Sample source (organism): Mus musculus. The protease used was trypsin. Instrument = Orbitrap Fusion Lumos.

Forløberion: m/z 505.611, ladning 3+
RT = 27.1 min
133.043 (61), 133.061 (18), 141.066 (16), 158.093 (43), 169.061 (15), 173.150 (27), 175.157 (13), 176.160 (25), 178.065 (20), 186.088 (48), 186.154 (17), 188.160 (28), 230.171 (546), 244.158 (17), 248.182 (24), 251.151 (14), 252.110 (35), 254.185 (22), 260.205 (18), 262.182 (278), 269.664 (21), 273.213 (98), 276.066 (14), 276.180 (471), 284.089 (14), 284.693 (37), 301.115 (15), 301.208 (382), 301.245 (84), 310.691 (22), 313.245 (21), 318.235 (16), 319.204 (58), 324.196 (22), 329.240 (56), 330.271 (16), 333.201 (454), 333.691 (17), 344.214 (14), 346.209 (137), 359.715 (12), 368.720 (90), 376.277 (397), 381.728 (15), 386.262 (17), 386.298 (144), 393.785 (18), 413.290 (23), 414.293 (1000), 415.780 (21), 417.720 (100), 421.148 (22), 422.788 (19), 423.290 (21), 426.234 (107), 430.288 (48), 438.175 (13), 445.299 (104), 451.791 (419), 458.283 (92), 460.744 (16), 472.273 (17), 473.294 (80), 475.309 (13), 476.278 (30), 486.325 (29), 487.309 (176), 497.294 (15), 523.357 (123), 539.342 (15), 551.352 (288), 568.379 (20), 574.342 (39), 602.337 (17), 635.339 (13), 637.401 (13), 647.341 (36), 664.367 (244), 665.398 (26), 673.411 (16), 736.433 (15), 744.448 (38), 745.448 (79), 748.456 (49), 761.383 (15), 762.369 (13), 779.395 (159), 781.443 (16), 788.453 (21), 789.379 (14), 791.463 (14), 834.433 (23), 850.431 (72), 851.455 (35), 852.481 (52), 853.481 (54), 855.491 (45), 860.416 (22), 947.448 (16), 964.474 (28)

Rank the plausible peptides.
1. [TMT6plex]-ALHNADC[Carbamidomethyl]QK[TMT6plex], probability 0.99

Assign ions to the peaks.
C(cam) immonium at 133.04; int. NA-28 at 158.09; int. NA at 186.09; tag ion at 230.17; y2-17^2+ at 244.16; int. LH at 251.15; int. HN at 252.11; a1 at 273.21; int. DC[Carbamidomethyl] at 276.07; b3^2+ at 276.18; int. NAD at 301.12; b1 at 301.21; b4-18^2+ at 324.20; b4^2+ at 333.20; b5-18^2+ at 359.72; b5^2+ at 368.72; y1 at 376.28; a2 at 386.30; b2 at 414.29; b6-17^2+ at 417.72; b6^2+ at 426.23; int. HNAD at 438.18; y2-18 at 486.33; y2-17 at 487.31; a3 at 523.36; b3 at 551.35; a4 at 637.40; y3-17 at 647.34; y3 at 664.37; b4 at 665.40; b5 at 736.43; y4-18 at 761.38; y4-17 at 762.37; y4 at 779.40; b6-17 at 834.43; y5 at 850.43; b6 at 851.46; y6-17 at 947.45; y6 at 964.47

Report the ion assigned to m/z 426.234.
That peak, m/z 426.234, is b6^2+: the first 6 residues (ALHNAD), charge 2+.